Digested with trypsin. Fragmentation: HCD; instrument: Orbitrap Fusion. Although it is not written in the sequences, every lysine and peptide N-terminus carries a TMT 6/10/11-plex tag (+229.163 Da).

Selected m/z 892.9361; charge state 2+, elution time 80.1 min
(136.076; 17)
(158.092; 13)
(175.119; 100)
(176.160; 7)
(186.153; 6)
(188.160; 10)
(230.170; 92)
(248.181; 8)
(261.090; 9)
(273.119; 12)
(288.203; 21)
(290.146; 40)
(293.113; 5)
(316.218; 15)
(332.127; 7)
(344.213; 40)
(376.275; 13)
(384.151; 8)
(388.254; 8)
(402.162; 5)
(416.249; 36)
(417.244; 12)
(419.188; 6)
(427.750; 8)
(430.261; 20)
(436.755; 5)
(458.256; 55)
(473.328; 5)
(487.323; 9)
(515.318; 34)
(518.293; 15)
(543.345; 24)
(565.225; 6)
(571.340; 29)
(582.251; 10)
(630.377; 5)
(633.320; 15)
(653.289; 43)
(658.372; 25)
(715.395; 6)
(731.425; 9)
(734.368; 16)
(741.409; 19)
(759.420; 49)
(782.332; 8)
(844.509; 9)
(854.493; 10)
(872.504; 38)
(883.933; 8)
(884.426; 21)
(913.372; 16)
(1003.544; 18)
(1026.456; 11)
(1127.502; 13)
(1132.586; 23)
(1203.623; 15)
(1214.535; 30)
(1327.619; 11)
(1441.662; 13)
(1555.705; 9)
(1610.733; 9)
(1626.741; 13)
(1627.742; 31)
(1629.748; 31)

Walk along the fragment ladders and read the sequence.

The precursor at m/z 892.9361, charge 2+, has a neutral mass of 1783.858 Da.

y series, reading in from the C-terminus, initial value water plus a proton (19.018):
y1 175.119: +156.101 = R
y2 290.146: +115.027 = D
y3 419.188: +129.042 = E
y4 582.251: +163.063 = Y
y5 653.289: +71.038 = A
y6 782.332: +129.043 = E
y7 913.372: +131.040 = M
y8 1026.456: +113.084 = L/I
y9 1127.502: +101.046 = T
y10 1214.535: +87.033 = S
y11 1327.619: +113.084 = L/I
y12 1441.662: +114.043 = N
Gap between the last y ion and the whole peptide (MH+): 343.20 = N with the terminal +229.16

b series, N-terminal residue first, counted from a proton (1.007):
b1 344.213: +343.206 = N with the terminal +229.16
b2 458.256: +114.043 = N
b3 571.340: +113.084 = L/I
b4 658.372: +87.032 = S
b5 759.420: +101.048 = T
b6 872.504: +113.084 = L/I
b7 1003.544: +131.040 = M
b8 1132.586: +129.042 = E
b9 1203.623: +71.037 = A

It matches NNLSTIMEAYEDR, which is 1783.861 Da by calculation. These steps cannot tell L from I.

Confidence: high
Peak assignments:
175.12	y1+
290.15	y2+
419.19	y3+
582.25	y4+
653.29	y5+
782.33	y6+
913.37	y7+
1026.46	y8+
1127.50	y9+
1214.54	y10+
1327.62	y11+
1441.66	y12+
344.21	b1+
458.26	b2+
571.34	b3+
658.37	b4+
759.42	b5+
872.50	b6+
1003.54	b7+
1132.59	b8+
1203.62	b9+
158.09	y1-NH3+
273.12	y2-NH3+
402.16	y3-NH3+
565.23	y4-NH3+
741.41	b5-H2O+
854.49	b6-H2O+
316.22	a1+
430.26	a2+
543.35	a3+
630.38	a4+
731.43	a5+
844.51	a6+
883.93	p-H2O++
884.43	p-NH3++
261.09	int ME
293.11	int YE
332.13	int MEA
136.08	imm. Y
230.17	tag ion